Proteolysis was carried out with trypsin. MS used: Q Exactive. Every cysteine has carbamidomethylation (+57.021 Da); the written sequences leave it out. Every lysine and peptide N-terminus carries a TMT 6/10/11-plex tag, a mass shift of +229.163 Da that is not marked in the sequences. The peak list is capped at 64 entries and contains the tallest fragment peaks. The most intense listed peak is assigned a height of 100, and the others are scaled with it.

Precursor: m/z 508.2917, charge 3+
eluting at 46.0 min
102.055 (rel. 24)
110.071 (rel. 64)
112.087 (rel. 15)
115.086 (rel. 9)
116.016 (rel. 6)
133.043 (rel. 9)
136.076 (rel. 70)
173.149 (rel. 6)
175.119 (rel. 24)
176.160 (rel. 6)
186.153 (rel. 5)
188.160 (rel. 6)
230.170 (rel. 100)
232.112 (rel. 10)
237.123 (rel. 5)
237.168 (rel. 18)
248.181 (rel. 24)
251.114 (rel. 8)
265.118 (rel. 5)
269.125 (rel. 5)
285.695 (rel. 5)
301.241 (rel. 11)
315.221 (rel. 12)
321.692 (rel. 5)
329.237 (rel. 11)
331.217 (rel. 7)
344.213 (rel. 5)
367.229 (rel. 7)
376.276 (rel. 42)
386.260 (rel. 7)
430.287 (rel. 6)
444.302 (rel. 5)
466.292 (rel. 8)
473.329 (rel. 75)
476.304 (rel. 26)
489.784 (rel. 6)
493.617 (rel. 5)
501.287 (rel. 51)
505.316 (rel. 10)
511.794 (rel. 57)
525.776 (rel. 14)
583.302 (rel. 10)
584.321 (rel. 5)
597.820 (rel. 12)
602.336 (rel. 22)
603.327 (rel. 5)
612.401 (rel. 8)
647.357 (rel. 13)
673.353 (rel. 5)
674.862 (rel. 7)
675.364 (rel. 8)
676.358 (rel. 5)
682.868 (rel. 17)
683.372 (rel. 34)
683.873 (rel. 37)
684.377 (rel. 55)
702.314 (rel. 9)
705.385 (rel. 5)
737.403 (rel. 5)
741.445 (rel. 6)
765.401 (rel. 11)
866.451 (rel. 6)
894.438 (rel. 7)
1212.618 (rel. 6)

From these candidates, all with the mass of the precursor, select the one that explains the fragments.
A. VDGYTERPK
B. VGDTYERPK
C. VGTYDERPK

Answer B: VGDTYERPK. Matched b and y ions stand at 11 for A, 13 for B and 10 for C.

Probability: 0.99
Matched peaks:
  376.276 y1
  473.329 y2
  237.168 y2++
  315.221 y3++
  511.794 y6++
  597.820 y8++
  329.237 b1
  386.260 b2
  501.287 b3
  602.336 b4
  765.401 b5
  894.438 b6
  525.776 b7++
  612.401 y3-NH3
  741.445 y4-NH3
  584.321 b4-H2O
  301.241 a1
  737.403 a5
  866.451 a6
  237.123 int(TY-CO)
  265.118 int(TY)
  102.055 immonium E
  112.087 immonium R-NH3
  136.076 immonium Y
  230.170 intact tag